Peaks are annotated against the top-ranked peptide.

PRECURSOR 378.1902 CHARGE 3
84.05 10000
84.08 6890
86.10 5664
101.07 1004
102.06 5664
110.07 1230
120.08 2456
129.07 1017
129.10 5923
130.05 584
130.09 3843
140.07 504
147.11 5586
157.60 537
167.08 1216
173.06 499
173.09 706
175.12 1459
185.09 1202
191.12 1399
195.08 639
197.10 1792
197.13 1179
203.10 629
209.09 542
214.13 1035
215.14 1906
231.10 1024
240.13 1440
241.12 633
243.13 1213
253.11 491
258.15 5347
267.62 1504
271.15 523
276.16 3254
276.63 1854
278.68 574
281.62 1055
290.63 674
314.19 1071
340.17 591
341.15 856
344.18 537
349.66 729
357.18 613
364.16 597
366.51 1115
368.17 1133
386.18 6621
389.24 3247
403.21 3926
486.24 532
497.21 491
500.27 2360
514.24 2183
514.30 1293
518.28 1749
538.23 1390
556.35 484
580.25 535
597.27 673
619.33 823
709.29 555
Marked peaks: 147.11 -> y(1) +K, 276.16 -> y(2) +E, 389.24 -> y(3) +I, 518.28 -> y(4) +E, 619.33 -> y(5) +T, 214.13 -> b(2) +GR, 271.15 -> b(3) +G, 386.18 -> b(4) +D, 514.24 -> b(5) +Q, 129.10 -> y(1)-18, 130.09 -> y(1)-17, 258.15 -> y(2)-18, 500.27 -> y(4)-18, 197.10 -> b(2)-17, 368.17 -> b(4)-18, 497.21 -> b(5)-17, 597.27 -> b(6)-18, 486.24 -> a(5), 84.05 -> immonium E-18, 84.08 -> immonium K-17, 86.10 -> immonium L/I, 101.07 -> immonium Q, 102.06 -> immonium E
Peptide call: GRGDQTEIEK (prob. 90%)
Elemental formula: C45H77N15O19
Calculated mass: 1131.5520 Da
Precursor error: -2.9 ppm
Explained intensity: 64%
Observed mass: 1131.549 Da

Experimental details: The digestion used trypsin. Fragmentation mode: HCD.